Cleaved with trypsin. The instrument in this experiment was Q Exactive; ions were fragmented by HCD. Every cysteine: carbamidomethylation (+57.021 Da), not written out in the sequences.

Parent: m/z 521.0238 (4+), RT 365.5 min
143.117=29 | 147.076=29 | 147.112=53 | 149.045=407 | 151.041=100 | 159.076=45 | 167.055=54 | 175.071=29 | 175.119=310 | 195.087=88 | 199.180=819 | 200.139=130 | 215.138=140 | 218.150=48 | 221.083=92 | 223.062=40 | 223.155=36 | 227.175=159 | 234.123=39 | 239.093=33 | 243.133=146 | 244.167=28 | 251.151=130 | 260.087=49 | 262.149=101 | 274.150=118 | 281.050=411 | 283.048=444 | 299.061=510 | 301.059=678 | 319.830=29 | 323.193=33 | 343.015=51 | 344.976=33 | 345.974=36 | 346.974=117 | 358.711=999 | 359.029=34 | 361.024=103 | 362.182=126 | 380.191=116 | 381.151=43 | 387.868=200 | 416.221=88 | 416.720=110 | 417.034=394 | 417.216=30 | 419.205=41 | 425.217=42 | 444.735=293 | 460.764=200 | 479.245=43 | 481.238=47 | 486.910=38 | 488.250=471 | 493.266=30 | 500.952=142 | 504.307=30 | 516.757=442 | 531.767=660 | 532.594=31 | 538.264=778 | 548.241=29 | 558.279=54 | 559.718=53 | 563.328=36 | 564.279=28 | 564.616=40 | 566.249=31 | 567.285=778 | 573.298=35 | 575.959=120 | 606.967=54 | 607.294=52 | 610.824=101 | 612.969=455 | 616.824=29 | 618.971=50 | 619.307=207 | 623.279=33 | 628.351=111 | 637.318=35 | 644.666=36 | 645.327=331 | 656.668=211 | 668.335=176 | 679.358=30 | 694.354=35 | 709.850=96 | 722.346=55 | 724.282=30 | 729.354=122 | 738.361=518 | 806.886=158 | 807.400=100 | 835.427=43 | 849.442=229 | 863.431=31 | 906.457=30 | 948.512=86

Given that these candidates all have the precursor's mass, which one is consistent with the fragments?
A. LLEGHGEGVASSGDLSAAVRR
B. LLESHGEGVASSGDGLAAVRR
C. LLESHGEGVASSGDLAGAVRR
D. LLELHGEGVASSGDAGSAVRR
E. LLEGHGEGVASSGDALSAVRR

Option D. Compare the matched b and y ions: 6 for A, 6 for B, 6 for C, 21 for D and 6 for E.

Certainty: 0.99
What each peak is: 358.711 = y7++ | 199.180 = a2 | 538.264 = y17+++ | 567.285 = y12++ | 531.767 = y11++ | 738.361 = y16++ | 488.250 = y10++ | 645.327 = y14++ | 175.119 = y1 | 444.735 = y9++ | 849.442 = b8 | 656.668 = y20+++ | 227.175 = b2 | 806.886 = y17++ | 243.133 = internal-LE | 215.138 = internal-LE-CO | 251.151 = internal-LH | 362.182 = internal-ELH-H2O | 729.354 = y16-H2O++ | 575.959 = y18+++ | 380.191 = internal-ELH | 628.351 = y6-NH3 | 709.850 = y15++ | 416.221 = y8++ | 195.087 = internal-HG | 948.512 = b9 | 558.279 = y12-H2O++ | 618.971 = y19+++ | 260.087 = internal-SGD | 159.076 = internal-AS | 381.151 = internal-HGEG | 479.245 = y10-H2O++ | 223.155 = internal-LH-CO | 323.193 = y6++ | 863.431 = y18++ | 147.076 = internal-SS-CO | 616.824 = y13++ | 175.071 = internal-SS